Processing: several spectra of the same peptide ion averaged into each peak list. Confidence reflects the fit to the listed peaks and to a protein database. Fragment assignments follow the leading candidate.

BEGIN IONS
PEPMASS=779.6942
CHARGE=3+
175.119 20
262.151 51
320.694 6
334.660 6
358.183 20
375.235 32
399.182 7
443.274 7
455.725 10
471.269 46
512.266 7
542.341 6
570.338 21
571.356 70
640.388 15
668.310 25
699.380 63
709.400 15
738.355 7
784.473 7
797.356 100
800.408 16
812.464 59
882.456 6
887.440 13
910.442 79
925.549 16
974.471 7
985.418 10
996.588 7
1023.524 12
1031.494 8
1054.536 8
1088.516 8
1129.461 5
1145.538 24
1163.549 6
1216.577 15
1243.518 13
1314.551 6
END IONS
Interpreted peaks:
y1 +R 175.119
y2 +S 262.151
y3 +L 375.235
y5 +PV 571.356
y6 +S[Phospho] 738.355
y8 +SC[Carbamidomethyl] 985.418
y10 +GS 1129.461
y12 +GG 1243.518
y13 +A 1314.551
b5 668.310
b6 +E 797.356
b7 +L 910.442
b8 +L 1023.524
y6-H3PO4 2+ 320.694
y7-H3PO4 800.408
y8-H3PO4 887.440
y9-H3PO4 974.471
y10-H3PO4 1031.494
y11-H3PO4 1088.516
y12-H3PO4 1145.538
y13-H3PO4 1216.577
b3-H3PO4 358.183
b4-H3PO4 471.269
b5-H3PO4 570.338
b6-H3PO4 699.380
b7-H3PO4 812.464
b8-H3PO4 925.549
b9-H3PO4 996.588
a7 882.456
Peptide: [iTRAQ4plex]-SGS[Phospho]IVELLAGGGSSC[Carbamidomethyl]S[Phospho]PVLSR
Match confidence: tentative, 60%
Also possible: [iTRAQ4plex]-S[Phospho]GSIVELLAGGGSSC[Carbamidomethyl]S[Phospho]PVLSR (doubtful, 35%)

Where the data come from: The sample was prepared from Mus musculus. Tandem mass spectra were obtained by HCD.